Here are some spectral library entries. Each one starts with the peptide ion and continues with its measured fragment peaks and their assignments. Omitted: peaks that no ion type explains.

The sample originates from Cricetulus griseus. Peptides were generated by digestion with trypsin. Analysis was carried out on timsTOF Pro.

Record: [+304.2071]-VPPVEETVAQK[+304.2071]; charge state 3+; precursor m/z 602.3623
moz=102.06; relInt=10.6; id=immonium E
moz=404.28; relInt=100.0; id=b(1)
moz=451.32; relInt=36.3; id=y(1)
moz=562.35; relInt=18.4; id=y(2)-17
moz=579.38; relInt=13.0; id=y(2)
moz=650.42; relInt=53.5; id=y(3)
moz=697.46; relInt=40.7; id=b(4)
moz=826.50; relInt=18.9; id=b(5)
Est. probability: 0.99

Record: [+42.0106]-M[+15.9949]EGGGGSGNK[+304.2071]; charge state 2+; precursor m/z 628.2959
moz=190.05; relInt=100.0; id=b(1)
moz=305.21; relInt=20.4; id=whole tag
moz=376.12; relInt=14.3; id=b(3)
moz=451.33; relInt=79.9; id=y(1)
moz=548.34; relInt=13.9; id=y(2)-17
moz=565.36; relInt=60.0; id=y(2)
moz=605.35; relInt=15.7; id=y(3)-17
moz=622.38; relInt=95.2; id=y(3)
moz=709.41; relInt=70.9; id=y(4)
moz=766.44; relInt=43.4; id=y(5)
moz=823.46; relInt=47.5; id=y(6)
moz=880.48; relInt=30.0; id=y(7)
moz=919.49; relInt=14.2; id=y(8)-18
moz=937.51; relInt=24.3; id=y(8)
Est. probability: 0.99

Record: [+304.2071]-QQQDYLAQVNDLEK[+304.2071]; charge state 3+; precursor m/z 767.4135
moz=136.08; relInt=100.0; id=immonium Y
moz=433.27; relInt=8.4; id=b(1)
moz=451.32; relInt=27.0; id=y(1)
moz=561.33; relInt=18.1; id=b(2)
moz=566.33; relInt=3.6; id=y(7)-18(2+)
moz=580.36; relInt=27.7; id=y(2)
moz=661.39; relInt=3.8; id=a(3)
moz=693.45; relInt=15.6; id=y(3)
moz=787.39; relInt=10.2; id=b(4)-17
moz=804.41; relInt=68.7; id=b(4)
moz=808.47; relInt=9.0; id=y(4)
moz=922.52; relInt=25.7; id=y(5)
moz=939.48; relInt=7.0; id=a(5)
moz=967.48; relInt=57.1; id=b(5)
moz=1021.59; relInt=7.2; id=y(6)
moz=1080.56; relInt=13.6; id=b(6)
moz=1151.60; relInt=17.0; id=b(7)
Est. probability: 0.99